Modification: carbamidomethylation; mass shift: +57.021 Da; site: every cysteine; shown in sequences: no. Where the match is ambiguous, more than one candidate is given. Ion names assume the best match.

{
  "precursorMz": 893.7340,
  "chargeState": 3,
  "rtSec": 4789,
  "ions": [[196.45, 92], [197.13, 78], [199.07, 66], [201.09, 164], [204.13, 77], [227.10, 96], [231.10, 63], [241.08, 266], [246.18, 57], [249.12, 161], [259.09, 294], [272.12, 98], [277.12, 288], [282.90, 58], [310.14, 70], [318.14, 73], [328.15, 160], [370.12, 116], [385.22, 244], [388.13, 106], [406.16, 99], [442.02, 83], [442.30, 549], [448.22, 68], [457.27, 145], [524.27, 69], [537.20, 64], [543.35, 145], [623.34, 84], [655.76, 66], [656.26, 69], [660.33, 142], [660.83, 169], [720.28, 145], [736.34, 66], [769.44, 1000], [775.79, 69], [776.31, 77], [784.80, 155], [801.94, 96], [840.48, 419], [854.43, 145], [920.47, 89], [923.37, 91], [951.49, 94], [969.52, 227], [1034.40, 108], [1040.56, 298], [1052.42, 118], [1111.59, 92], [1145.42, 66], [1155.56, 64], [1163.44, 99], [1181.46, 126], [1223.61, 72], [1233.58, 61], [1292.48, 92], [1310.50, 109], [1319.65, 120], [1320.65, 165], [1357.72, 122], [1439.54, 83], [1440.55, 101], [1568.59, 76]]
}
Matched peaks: y7 = 769.44, y4 = 442.30, y8 = 840.48, y10 = 1040.56, int EE = 259.09, b2 = 277.12, int EE-H2O = 241.08, y7++ = 385.22, y9 = 969.52, int EA = 201.09, a2 = 249.12, int PET = 328.15, b12++ = 784.80, b11++ = 720.28, y5 = 543.35, b9 = 1181.46, b8 = 1052.42, int EEE-H2O = 370.12, b10 = 1310.50, b8-H2O = 1034.40, int EEE = 388.13, b11 iso1 = 1440.55, b9-H2O = 1163.44, b3 = 406.16, int EAA = 272.12, int PE = 227.10, y11 = 1111.59, b10-H2O = 1292.48, b7 = 923.37, int PETPVV = 623.34, b11 = 1439.54, int PV = 197.13, b12 = 1568.59, y12-NH3 = 1223.61, int PET-H2O = 310.14, b12-H2O++ = 775.79, b10++ iso1 = 656.26, int PETPV = 524.27, b10++ = 655.76, b4 = 537.20, int ET = 231.10, y2 = 246.18
Leading candidate: FEEMKEEEEEEEAAEAPETPVVK (confidence 99%)
Elemental formula: C114H175N25O47S | Precursor error: +0.3 ppm | Intensity explained: 76% | Backbone bonds with an ion: 16 of 22 | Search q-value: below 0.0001 | Observed mass: 2678.180 Da | Order not shown by the fragments: F1-E2, K5-E7, P17-E18, P20-V21, V22-K23

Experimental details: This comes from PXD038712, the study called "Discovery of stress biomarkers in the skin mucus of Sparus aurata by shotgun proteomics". Derived from Sparus aurata. Conditions of this sample: material: skin mucus; treatment: hypoxia. Enzyme: trypsin. The instrument was Q Exactive.